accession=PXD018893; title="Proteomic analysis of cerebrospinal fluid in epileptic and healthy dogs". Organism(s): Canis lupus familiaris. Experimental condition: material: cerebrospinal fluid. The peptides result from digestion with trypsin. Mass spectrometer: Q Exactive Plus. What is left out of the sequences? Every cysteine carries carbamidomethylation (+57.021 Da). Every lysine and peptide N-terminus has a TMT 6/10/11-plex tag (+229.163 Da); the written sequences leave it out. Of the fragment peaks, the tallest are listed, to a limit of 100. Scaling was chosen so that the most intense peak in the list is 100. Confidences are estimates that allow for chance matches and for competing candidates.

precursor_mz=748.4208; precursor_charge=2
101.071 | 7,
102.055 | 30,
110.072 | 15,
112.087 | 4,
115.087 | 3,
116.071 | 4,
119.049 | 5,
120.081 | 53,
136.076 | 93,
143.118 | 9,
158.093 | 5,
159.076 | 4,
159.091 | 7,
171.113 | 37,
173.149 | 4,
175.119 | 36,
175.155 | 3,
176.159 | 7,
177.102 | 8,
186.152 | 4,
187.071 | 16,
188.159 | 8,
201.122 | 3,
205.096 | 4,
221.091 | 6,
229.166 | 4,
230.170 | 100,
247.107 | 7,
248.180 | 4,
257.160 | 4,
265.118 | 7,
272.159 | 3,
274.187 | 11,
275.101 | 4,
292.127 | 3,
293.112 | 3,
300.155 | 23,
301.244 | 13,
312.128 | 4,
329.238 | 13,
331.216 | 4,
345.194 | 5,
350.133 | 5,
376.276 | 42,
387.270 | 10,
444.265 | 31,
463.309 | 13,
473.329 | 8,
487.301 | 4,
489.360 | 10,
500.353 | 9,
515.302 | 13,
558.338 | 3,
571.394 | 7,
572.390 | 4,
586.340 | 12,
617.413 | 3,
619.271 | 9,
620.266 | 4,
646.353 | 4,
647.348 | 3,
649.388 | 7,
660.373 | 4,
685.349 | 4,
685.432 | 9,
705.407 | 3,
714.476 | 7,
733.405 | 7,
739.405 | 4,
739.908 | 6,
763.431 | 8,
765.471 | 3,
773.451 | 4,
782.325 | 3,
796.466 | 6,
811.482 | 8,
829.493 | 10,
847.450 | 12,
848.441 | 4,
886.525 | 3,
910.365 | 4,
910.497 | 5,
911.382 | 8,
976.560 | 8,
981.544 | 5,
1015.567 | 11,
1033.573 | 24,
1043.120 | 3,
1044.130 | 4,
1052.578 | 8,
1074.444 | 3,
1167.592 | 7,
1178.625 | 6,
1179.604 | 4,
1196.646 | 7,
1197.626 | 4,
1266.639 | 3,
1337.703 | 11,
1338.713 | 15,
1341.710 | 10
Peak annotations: 120.081 = Imm-F, 159.091 = Imm-W, 230.170 = whole tag, 301.244 = a(1), 329.238 = b(1), 376.276 = y(1), 444.265 = b(2), 463.309 = y(2), 515.302 = b(3), 586.340 = b(4), 649.388 = y(3), 733.405 = b(5), 739.908 = prec-NH3(2+), 763.431 = y(4), 847.450 = b(6), 910.497 = y(5), 981.544 = y(6), 1052.578 = y(7), 1167.592 = y(8)
Ranked matches:
- VDAAFNWSK 99%
Intensity explained: 34% | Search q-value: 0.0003 | Precursor neutral mass: 1494.827 Da | Residues whose order the peaks leave open: none